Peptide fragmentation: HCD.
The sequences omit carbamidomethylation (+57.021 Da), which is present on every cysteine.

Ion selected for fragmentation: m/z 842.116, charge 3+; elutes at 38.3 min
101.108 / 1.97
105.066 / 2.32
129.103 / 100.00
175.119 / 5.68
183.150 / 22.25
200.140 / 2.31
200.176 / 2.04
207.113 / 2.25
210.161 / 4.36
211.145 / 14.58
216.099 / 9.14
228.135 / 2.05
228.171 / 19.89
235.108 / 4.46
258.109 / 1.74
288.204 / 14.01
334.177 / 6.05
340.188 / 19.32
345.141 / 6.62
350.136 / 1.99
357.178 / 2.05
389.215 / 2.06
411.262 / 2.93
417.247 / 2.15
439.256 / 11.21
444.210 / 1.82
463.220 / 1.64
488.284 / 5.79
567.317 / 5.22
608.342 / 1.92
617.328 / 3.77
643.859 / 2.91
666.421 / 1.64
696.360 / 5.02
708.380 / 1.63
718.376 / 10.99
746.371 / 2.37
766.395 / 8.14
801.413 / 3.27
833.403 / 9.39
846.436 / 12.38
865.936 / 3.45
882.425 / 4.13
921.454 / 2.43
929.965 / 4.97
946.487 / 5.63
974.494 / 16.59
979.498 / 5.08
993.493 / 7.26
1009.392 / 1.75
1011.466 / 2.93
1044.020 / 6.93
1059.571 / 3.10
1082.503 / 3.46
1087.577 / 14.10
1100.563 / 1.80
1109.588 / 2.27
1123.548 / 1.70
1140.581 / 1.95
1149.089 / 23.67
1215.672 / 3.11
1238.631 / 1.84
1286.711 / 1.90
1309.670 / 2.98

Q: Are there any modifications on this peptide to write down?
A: None.

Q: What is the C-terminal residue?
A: Arginine (R).

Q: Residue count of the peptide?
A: Its length is 22 residues.

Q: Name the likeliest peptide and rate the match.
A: KVPLEVQEADEAKLQQTEAELR - very high, 99%

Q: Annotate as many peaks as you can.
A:
101.108: a1
175.119: y1
200.140: AK internal
200.176: a2
210.161: b2-H2O
211.145: b2-NH3
228.135: VQ internal
228.171: b2
258.109: QE internal
288.204: y2
340.188: PLE internal
357.178: EVQ internal
417.247: y3
439.256: VPLE internal
444.210: DEAK internal
488.284: y4
567.317: PLEVQ internal
608.342: y10++
617.328: y5
643.859: y11++
666.421: b6
696.360: PLEVQE internal
708.380: y12++
718.376: y6
766.395: y20+++
801.413: y14++
846.436: y7
865.936: y15++
921.454: y16-NH3++
929.965: y16++
974.494: y8
979.498: y17++
1044.020: y18++
1087.577: y9
1100.563: y19++
1109.588: b10
1140.581: y20-NH3++
1149.089: y20++
1215.672: y10
1238.631: b11
1286.711: y11
1309.670: b12